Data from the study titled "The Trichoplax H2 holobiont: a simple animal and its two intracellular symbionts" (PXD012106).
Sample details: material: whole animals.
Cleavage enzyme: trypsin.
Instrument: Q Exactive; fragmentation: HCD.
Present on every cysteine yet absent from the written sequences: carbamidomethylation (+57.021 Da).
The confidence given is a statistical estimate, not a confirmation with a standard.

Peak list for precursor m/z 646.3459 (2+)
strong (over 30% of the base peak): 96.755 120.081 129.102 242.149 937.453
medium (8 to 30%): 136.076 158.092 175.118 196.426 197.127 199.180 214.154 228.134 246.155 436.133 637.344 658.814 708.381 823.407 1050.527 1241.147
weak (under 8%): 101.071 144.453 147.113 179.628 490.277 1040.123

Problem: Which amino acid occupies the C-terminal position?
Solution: Arginine, symbol R.

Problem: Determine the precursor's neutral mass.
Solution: 1290.677 Da, from (m/z − 1.00728) × 2.

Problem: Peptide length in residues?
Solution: 12 amino acid residues.

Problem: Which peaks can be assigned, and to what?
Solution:
175.12 y1
246.16 y2
490.28 y4
637.34 y5
708.38 y6
823.41 y7
937.45 y8
1050.53 y9
242.15 b3
158.09 y1-NH3
101.07 a2
214.15 a3
228.13 int(IN)
120.08 Imm-F

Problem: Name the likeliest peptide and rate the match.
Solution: AGLINDAFMLAR
ID confidence: near certain, 99%
Alternatives: nothing close

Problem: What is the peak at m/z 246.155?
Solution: The peak at m/z 246.155 is y2: the last 2 residues (AR), charge 1+.

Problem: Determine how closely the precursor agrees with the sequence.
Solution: A theoretical m/z of 646.3450 puts the error at +1.4 ppm.

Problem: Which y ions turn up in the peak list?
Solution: y1, y2, y4, y5, y6, y7, y8 and y9.

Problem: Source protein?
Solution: Aminopeptidase (TRIADDRAFT_36517, B3S7T8, Trichoplax adhaerens), residues 575 to 586.